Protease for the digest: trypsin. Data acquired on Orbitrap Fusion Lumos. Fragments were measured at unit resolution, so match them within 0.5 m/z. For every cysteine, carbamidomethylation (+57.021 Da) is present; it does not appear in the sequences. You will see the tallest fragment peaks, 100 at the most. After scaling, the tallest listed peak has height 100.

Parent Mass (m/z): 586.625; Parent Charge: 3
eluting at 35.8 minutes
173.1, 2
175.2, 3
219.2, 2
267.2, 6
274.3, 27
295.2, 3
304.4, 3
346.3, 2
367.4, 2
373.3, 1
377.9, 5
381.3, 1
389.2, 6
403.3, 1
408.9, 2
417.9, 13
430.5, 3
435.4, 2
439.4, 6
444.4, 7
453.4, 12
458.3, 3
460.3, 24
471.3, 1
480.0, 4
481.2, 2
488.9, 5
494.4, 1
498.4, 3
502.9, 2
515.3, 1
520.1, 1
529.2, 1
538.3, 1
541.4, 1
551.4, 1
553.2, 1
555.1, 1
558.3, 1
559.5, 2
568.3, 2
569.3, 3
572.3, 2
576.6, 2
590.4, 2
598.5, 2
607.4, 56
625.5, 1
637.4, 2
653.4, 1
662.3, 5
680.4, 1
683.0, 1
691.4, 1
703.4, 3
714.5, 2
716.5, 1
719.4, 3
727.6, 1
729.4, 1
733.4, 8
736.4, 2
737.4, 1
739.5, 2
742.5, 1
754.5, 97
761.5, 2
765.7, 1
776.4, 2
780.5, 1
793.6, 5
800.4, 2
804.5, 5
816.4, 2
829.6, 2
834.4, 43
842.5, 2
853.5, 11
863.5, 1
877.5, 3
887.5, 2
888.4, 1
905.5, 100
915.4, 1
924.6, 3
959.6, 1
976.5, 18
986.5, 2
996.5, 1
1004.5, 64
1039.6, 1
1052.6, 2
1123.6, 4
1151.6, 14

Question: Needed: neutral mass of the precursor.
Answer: Mass (neutral) 1756.853 Da, computed as (m/z − 1.00728) × 3.

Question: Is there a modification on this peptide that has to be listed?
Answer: No, there is none to report.

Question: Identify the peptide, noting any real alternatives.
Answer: TAERGGFDAVFFADVR [99%]

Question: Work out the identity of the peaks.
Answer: 175.2 = y1, 274.3 = y2, 304.4 = y5^2, 377.9 = y6^2, 389.2 = y3, 417.9 = b8^2, 444.4 = b9-H2O^2, 453.4 = b9^2, 458.3 = b4, 460.3 = y4, 502.9 = b10^2, 607.4 = y5, 719.4 = b7, 736.4 = y6-H2O, 737.4 = y6-H2O+i, 754.5 = y6, 793.6 = y14^2, 816.4 = b8-H2O, 834.4 = b8, 853.5 = y7, 887.5 = b9-H2O, 888.4 = b9-H2O+i, 905.5 = b9, 924.6 = y8, 976.5 = a10, 1004.5 = b10, 1151.6 = b11

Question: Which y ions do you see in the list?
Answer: y1, y2, y3, y4, y5, y6, y7, y8 and y14.

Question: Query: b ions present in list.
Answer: b4, b7, b8, b9, b10 and b11.

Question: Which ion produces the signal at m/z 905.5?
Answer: Peak m/z 905.5 -> b9: the first 9 residues (TAERGGFDA), charge 1+.

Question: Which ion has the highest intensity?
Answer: mz=905.5; ion=b9; description=the first 9 residues (TAERGGFDA), charge 1+